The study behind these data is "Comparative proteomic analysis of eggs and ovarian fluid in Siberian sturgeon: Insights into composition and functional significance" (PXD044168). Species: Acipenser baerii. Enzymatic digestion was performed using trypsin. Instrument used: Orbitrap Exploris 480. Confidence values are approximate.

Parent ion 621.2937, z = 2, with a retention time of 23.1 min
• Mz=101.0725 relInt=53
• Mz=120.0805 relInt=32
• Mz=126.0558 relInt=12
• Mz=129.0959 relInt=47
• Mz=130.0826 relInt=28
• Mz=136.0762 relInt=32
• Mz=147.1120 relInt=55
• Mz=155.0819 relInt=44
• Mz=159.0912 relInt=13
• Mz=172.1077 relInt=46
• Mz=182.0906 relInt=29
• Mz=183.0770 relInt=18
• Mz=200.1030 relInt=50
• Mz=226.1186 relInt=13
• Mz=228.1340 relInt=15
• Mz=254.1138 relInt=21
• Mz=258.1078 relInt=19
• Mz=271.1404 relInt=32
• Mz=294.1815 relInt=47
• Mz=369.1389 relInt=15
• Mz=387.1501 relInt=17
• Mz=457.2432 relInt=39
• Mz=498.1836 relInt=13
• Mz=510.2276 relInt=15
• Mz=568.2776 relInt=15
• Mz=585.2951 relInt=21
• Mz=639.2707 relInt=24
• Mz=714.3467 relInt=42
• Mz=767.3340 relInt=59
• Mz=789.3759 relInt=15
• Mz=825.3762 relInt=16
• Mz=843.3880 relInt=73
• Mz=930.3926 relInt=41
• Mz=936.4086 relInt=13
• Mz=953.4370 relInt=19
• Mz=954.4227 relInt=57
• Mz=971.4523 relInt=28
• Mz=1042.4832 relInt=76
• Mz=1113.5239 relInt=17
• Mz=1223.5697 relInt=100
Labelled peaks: 147.1120 [y1+ +K], 294.1815 [y2+ +F], 457.2432 [y3+ +Y], 714.3467 [y5+ +EQ], 843.3880 [y6+ +E], 971.4523 [y7+ +Q], 1042.4832 [y8+ +A], 1113.5239 [y9+ +A], 200.1030 [b2+ +QA], 271.1404 [b3+ +A], 568.2776 [y4-NH3+], 825.3762 [y6-H2O+], 953.4370 [y7-H2O+], 954.4227 [y7-NH3+], 182.0906 [b2-H2O+], 183.0770 [b2-NH3+], 254.1138 [b3-NH3+], 510.2276 [b5-H2O+], 639.2707 [b6-H2O+], 767.3340 [b7-H2O+], 930.3926 [b8-H2O+], 101.0725 [a1+], 172.1077 [a2+], 258.1078 [int. QE], 369.1389 [int. QEE-H2O], 387.1501 [int. QEE], 120.0805 [imm. F], 136.0762 [imm. Y]
Candidate peptides:
1) QAAQEEQYFK [very strong]
Modified residues: none
Chemical formula: C55H80N14O19
Calculated mass: 1240.5724 Da
Precursor mass error: +0.3 ppm
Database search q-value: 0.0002
Residues whose order the peaks leave open: E6-Q7